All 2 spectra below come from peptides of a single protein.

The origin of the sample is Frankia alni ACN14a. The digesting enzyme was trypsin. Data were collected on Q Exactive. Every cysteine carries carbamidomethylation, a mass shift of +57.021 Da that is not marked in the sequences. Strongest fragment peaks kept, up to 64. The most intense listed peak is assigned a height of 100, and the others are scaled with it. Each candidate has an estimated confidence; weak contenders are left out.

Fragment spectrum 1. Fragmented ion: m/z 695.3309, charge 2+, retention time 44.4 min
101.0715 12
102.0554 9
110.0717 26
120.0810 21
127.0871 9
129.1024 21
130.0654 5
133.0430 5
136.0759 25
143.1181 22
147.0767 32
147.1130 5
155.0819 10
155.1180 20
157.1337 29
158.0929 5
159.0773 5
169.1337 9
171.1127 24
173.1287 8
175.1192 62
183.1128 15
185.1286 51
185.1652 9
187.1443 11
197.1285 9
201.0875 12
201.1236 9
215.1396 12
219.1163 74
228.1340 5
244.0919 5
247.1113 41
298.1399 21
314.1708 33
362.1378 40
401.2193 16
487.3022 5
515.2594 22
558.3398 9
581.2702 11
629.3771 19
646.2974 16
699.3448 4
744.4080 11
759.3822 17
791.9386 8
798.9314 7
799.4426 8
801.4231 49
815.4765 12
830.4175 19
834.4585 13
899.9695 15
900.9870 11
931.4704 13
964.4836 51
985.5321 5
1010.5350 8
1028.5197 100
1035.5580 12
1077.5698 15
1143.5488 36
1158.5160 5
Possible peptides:
1) M(+15.99)VDPTALMNPER (0.99)
Marked peaks:
m/z 175.1192: y1
m/z 401.2193: y3
m/z 515.2594: y4
m/z 646.2974: y5
m/z 759.3822: y6
m/z 830.4175: y7
m/z 931.4704: y8
m/z 1028.5197: y9
m/z 1143.5488: y10
m/z 247.1113: b2
m/z 362.1378: b3
m/z 158.0929: y1-NH3
m/z 183.1128: b2-CH4SO
m/z 298.1399: b3-CH4SO
m/z 219.1163: a2
m/z 102.0554: imm E
Likely co-fragmented peptide: LAELYGDAAAAGIR (2+), giving b2 185.1286, b3 314.1708, y5 487.3022, y6 558.3398, y7 629.3771, y9 801.4231, y10 964.4836, y11 1077.5698

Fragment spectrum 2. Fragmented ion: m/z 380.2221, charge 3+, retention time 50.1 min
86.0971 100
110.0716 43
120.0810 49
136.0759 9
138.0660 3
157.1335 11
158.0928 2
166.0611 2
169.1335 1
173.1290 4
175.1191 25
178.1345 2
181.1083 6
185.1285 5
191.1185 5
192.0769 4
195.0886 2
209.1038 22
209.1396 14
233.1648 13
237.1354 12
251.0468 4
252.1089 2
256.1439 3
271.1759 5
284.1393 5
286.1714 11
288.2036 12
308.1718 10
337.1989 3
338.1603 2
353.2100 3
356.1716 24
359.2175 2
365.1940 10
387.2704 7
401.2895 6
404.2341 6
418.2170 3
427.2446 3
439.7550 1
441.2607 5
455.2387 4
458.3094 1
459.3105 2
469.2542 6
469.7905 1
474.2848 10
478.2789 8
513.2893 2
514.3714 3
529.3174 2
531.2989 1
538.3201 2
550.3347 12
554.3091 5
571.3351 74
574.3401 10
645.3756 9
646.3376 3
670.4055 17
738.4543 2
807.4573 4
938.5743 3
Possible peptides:
1) LFAHVPWLR (0.99)
Marked peaks:
m/z 175.1191: y1
m/z 288.2036: y2
m/z 474.2848: y3
m/z 571.3351: y4
m/z 286.1714: y4^2
m/z 670.4055: y5
m/z 807.4573: y6
m/z 404.2341: y6^2
m/z 439.7550: y7^2
m/z 513.2893: y8^2
m/z 469.2542: b4
m/z 158.0928: y1-NH3
m/z 271.1759: y2-NH3
m/z 554.3091: y4-NH3
m/z 233.1648: a2
m/z 441.2607: a4
m/z 181.1083: int(AH-CO)
m/z 209.1038: int(AH)
m/z 209.1396: int(HV-CO)
m/z 237.1354: int(HV)
m/z 256.1439: int(PW-CO)
m/z 284.1393: int(PW)
m/z 308.1718: int(AHV)
m/z 356.1716: int(FAH)
m/z 455.2387: int(FAHV)
m/z 86.0971: imm L/I
m/z 110.0716: imm H
m/z 120.0810: imm F
Likely co-fragmented peptide: HGGILLYVLR (3+), giving b2 195.0886, b3 252.1089, b4 365.1940, y3 387.2704, b5 478.2789, y4 550.3347

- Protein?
  Hydrolase (FRAAL6032, Q0RD18).

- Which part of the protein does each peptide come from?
  LFAHVPWLR (253-261), MVDPTALMNPER (288-299).

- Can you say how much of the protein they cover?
  covered=21; length=476 residues; coverage=4%